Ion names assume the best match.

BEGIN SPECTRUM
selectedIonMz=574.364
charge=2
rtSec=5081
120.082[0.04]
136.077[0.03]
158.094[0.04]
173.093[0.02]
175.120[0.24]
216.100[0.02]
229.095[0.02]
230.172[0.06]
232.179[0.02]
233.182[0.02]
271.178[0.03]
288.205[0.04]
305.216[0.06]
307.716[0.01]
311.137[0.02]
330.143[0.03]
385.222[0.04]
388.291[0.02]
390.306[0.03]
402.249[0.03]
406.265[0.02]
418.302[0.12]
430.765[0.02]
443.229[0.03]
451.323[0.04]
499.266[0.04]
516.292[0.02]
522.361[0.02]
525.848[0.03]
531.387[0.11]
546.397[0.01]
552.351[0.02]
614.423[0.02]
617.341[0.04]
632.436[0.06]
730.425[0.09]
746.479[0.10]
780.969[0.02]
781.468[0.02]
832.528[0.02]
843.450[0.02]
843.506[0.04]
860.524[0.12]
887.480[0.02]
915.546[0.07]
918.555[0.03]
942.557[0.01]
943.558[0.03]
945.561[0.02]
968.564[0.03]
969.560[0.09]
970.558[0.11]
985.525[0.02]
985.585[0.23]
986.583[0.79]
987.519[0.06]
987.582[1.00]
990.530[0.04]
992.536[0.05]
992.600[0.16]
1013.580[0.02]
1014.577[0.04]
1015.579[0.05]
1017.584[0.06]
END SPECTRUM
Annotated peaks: y1 +R at 175.120 | y2 +I at 288.205 | y3 +N at 402.249 | y4 +N at 516.292 | y5 +T at 617.341 | y6 +L at 730.425 | b1 +(+304.21)-L at 418.302 | b2 +L at 531.387 | b3 +T at 632.436 | b4 +N at 746.479 | b5 +N at 860.524 | y1-NH3 at 158.094 | y2-NH3 at 271.178 | y3-NH3 at 385.222 | y4-NH3 at 499.266 | b3-H2O at 614.423 | a1 at 390.306 | a5 at 832.528 | int. TNN at 330.143 | int. LTNN at 443.229 | cleaved tag at 305.216
Possible sequences: {"(+304.21)-LLTNNIR": "80%", "(+304.21)-LITNNLR": "20%"}

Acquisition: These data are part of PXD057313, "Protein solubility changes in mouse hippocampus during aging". The sample analysed here came from Mus musculus. The sample: run type: fraction series; material: hippocampus; fraction: 7. Digest: trypsin. Fragmentation: HCD; instrument: Orbitrap Exploris 480.